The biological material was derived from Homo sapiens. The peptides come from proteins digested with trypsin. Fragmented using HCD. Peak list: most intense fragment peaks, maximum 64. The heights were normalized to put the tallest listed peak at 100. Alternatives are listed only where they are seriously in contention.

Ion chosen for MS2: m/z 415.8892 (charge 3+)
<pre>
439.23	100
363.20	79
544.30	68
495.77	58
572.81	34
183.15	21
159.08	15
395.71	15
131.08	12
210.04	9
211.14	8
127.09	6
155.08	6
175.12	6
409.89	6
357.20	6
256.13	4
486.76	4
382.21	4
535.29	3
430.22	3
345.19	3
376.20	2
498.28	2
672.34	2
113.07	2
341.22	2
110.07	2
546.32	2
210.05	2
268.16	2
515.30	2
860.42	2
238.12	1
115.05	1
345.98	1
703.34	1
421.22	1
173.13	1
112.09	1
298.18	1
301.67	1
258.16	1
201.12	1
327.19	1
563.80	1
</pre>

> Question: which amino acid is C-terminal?
That is arginine (R).

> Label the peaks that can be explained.
112.09 Imm-R-NH3; 127.09 internal GP-CO; 131.08 a2; 155.08 internal GP; 159.08 b2; 173.13 internal LS-CO; 175.12 y1; 183.15 internal PL-CO; 201.12 internal LS; 211.14 internal PL; 238.12 b3-H2O; 256.13 b3; 258.16 y4 2+; 268.16 internal GPL; 298.18 internal PLS; 301.67 y5 2+; 345.19 y6 2+; 363.20 y10 3+; 382.21 y11 3+; 395.71 y7 2+; 409.89 parent-H2O 3+; 430.22 y8-H2O 2+; 439.23 y8 2+; 486.76 y9-H2O 2+; 495.77 y9 2+; 498.28 y4-NH3; 515.30 y4; 535.29 y10-H2O 2+; 544.30 y10 2+; 563.80 y11-H2O 2+; 572.81 y11 2+; 672.34 y6-NH3; 860.42 y8-NH3

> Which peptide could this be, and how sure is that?
TGPLSTSSPSRR (firm, 99%)